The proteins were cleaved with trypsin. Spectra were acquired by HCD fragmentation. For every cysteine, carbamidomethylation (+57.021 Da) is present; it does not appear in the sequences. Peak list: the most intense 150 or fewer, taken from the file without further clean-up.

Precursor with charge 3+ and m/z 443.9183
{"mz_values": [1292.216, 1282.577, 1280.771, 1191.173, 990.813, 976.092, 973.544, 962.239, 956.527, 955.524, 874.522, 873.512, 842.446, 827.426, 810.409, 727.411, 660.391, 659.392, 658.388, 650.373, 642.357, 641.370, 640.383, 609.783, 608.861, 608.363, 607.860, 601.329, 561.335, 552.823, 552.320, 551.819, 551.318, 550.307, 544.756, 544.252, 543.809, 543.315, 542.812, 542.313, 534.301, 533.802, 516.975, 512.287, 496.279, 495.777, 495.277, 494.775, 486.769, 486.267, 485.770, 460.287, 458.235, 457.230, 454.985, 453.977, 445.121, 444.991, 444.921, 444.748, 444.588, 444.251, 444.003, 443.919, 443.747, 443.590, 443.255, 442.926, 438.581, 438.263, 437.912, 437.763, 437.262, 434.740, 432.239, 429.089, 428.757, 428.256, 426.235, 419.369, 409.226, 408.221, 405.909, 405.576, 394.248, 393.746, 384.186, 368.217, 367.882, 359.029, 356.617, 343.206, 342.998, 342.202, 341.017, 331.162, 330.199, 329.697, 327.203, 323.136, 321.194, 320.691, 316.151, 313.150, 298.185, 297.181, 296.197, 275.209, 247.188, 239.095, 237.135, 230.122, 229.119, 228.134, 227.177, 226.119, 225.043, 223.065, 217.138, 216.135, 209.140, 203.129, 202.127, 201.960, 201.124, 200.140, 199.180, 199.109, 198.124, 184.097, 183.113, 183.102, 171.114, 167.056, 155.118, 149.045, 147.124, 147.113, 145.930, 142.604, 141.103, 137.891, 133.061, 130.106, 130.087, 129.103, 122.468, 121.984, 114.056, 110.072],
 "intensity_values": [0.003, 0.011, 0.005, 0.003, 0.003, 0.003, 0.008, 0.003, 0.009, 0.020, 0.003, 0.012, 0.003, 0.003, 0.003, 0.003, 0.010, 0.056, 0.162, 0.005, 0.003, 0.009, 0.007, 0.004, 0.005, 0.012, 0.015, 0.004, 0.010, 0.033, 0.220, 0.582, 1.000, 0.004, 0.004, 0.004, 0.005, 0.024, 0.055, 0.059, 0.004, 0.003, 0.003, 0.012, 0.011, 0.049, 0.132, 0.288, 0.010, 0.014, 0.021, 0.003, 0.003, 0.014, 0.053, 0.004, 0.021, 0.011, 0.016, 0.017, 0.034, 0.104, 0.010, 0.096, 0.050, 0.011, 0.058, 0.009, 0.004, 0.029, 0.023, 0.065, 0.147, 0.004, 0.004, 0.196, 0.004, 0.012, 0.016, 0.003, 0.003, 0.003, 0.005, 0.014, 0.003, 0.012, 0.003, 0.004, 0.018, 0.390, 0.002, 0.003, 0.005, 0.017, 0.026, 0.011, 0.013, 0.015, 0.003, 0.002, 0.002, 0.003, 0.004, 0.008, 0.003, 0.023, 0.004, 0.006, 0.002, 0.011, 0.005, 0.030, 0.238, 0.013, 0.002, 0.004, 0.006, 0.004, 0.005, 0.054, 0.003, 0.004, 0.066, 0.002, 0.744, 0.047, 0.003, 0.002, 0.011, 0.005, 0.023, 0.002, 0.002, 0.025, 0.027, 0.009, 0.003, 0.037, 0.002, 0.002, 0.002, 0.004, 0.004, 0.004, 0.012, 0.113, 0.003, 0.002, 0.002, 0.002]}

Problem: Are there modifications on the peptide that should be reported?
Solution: Yes. The peptide carries the following: deamidation on N1.

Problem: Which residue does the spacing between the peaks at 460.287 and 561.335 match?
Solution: A gap of 101.048 fits threonine (T), residue mass 101.048.

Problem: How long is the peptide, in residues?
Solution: It contains 12 residues.

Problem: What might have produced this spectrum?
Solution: N(+0.98)ILDSKPTANKK (confident)

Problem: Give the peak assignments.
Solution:
y1-18 129.103
y1-17 130.087
y1-18+i 130.106
y1 147.113
int. PT-28 171.114
int. SK-18 198.124
int. PT 199.109
int. IL-28 199.180
a2 201.124
a2+i 202.127
a2+2i 203.129
int. SK 216.135
int. SK+i 217.138
int. IL 227.177
b2 229.119
b2+i 230.122
y2 275.209
int. DSK-18 313.150
int. LDS 316.151
y6-18(2+) 320.691
y6-18(2+)+i 321.194
int. KPT 327.203
y6(2+) 329.697
y6(2+)+i 330.199
int. DSK 331.162
b3 342.202
b3+i 343.206
y10(3+) 367.882
y10(3+)+i 368.217
int. PTAN 384.186
y7(2+) 393.746
y7(2+)+i 394.248
y11(3+) 405.576
y11(3+)+i 405.909
y8-18(2+) 428.256
y8-18(2+)+i 428.757
y8(2+) 437.262
y8(2+)+i 437.763
p-18(3+) 437.912
y8(2+)+2i 438.263
p(3+) 443.919
p(3+)+i 444.251
p(3+)+2i 444.588
p(3+)+3i 444.921
b4 457.230
b4+i 458.235
y4 460.287
y9-18(2+) 485.770
y9-18(2+)+i 486.267
y9-18(2+)+2i 486.769
y9(2+) 494.775
y9(2+)+i 495.277
y9(2+)+2i 495.777
y9(2+)+3i 496.279
int. PTANK 512.287
y10-18(2+) 542.313
y10-18(2+)+i 542.812
y10-18(2+)+2i 543.315
y10(2+) 551.318
y10(2+)+i 551.819
y10(2+)+2i 552.320
y10(2+)+3i 552.823
y5 561.335
y11(2+) 607.860
y11(2+)+i 608.363
y11(2+)+2i 608.861
y6-18 640.383
y6 658.388
y6+i 659.392
y6+2i 660.391
y8 873.512
y8+i 874.522